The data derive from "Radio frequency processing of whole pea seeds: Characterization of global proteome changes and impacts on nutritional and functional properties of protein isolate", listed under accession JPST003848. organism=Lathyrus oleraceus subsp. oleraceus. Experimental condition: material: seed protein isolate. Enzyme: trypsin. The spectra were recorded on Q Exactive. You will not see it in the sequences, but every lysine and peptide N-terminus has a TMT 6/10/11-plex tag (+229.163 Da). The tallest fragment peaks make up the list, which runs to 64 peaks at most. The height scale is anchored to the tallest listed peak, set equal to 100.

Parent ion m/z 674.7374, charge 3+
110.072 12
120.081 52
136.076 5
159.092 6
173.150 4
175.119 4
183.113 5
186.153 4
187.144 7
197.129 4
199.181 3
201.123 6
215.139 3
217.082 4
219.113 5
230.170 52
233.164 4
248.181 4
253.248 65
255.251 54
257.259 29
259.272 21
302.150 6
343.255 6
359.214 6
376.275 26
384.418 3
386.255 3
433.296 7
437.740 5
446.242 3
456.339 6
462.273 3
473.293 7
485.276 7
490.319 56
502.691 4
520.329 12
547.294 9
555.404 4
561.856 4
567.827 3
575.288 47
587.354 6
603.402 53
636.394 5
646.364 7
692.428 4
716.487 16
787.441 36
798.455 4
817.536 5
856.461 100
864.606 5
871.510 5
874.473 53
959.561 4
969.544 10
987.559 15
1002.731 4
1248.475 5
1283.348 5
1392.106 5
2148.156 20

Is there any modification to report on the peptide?
Nope.

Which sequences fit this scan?
ESEVLSLFATIINK
Certainty: firm

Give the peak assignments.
{"856.461": "b6-H2O+", "490.319": "y2+", "874.473": "b6+", "603.402": "y3+", "120.081": "F immonium", "230.170": "intact tag", "575.288": "b3+", "787.441": "b5+", "376.275": "y1+", "716.487": "y4+", "987.559": "b7+", "969.544": "b7-H2O+", "547.294": "a3+", "187.144": "internal TI-CO", "473.293": "y2-NH3+", "201.123": "internal LS", "359.214": "b1+", "183.113": "internal LS-H2O", "817.536": "y5+", "219.113": "internal FA", "959.561": "a7+", "217.082": "internal SE", "197.129": "internal TI-H2O", "215.139": "internal TI", "446.242": "b2+"}

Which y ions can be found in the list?
y1, y2, y3, y4 and y5.

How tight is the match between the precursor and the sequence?
The computed m/z is 674.7344; the error is therefore +4.4 ppm.

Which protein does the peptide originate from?
Exportin-1 (KIW84_025510, A0A9D4YKR5, Pisum sativum), residues 800 to 813.